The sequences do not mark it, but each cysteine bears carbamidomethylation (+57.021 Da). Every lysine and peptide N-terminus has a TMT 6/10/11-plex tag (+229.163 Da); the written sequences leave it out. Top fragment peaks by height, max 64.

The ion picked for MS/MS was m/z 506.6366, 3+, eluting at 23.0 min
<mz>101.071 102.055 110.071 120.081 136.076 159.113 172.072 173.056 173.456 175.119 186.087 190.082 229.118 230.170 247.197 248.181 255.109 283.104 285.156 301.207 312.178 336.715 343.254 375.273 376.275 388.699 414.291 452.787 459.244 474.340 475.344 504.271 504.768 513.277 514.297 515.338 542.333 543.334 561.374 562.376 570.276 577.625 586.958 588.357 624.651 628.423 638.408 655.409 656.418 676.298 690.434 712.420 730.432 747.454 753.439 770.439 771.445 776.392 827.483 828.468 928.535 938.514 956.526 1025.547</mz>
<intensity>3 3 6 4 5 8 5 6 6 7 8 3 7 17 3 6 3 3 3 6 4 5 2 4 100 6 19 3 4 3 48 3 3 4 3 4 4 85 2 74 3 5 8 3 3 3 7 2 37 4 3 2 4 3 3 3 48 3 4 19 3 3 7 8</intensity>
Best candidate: ALELDGQSVK
Probability correct: 99%
Other possibilities: none in contention
Modified residues: only the fixed ones
Formula: C61[13C]8H118N14[15N]2O21
Calculated mass: 1516.8867 Da
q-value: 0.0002
Observed mass: 1516.888 Da
Order not fixed by the main ion series: none
Assignments: 376.275 (y1+) | 543.334 (b3+) | 562.376 (y3+) | 771.445 (b5+) | 475.344 (y2+) | 656.418 (b4+) | 828.468 (b6+) | 414.291 (b2+) | 230.170 (whole tag) | 186.087 (internal GQ) | 1025.547 (b8-H2O+) | 229.118 (internal LD) | 956.526 (b7+) | 638.408 (b4-H2O+) | 301.207 (b1+) | 173.056 (internal DG) | 336.715 (y4-H2O++) | 515.338 (a3+) | 730.432 (y5-NH3+) | 101.071 (Q immonium) | 102.055 (E immonium) | 628.423 (a4+) | 938.514 (b7-H2O+) | 753.439 (b5-H2O+) | 747.454 (y5+) | 690.434 (y4+) | 928.535 (a7+)

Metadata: Taxon: Homo sapiens. The sample: material: sperm from semen; clinical group: normal. The digesting enzyme was trypsin. MS2 spectra: HCD, acquired on Orbitrap Fusion.